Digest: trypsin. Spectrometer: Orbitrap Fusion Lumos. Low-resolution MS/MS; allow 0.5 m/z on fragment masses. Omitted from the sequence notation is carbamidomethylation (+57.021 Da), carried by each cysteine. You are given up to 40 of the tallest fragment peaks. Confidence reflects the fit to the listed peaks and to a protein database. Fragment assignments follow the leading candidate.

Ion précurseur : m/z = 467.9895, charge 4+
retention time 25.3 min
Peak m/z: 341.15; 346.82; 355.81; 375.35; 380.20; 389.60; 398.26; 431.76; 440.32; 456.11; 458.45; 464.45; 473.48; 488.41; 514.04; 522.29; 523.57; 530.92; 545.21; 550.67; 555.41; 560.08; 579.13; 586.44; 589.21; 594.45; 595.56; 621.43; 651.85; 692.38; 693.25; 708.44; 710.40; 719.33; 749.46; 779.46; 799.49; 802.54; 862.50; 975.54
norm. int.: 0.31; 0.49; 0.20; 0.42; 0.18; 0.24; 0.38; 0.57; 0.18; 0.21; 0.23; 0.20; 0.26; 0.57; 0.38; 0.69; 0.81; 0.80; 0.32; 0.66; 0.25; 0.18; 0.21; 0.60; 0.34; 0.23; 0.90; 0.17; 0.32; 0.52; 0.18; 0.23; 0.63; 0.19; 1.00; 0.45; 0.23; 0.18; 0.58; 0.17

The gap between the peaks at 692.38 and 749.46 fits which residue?
Spacing 57.08 -> glycine (G), residue mass 57.02.

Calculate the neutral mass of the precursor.
It is 1867.929 Da, since (m/z − 1.00728) × 4 gives that value.

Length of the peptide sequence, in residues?
Number of residues: 17.

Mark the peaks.
| m/z | ion |
|---|---|
| 341.15 | y3 +HGK |
| 555.41 | y5 +VD |
| 692.38 | y6 +H |
| 749.46 | y7 +G |
| 375.35 | y7++ |
| 862.50 | y8 +I |
| 431.76 | y8++ |
| 975.54 | y9 +I |
| 488.41 | y9++ |
| 514.04 | y14+++ |
| 710.40 | b6 |
| 355.81 | b6++ |
| 693.25 | y6 M+1 |

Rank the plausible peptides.
SDQHQNLAIIGHVDHGK
ID confidence: very strong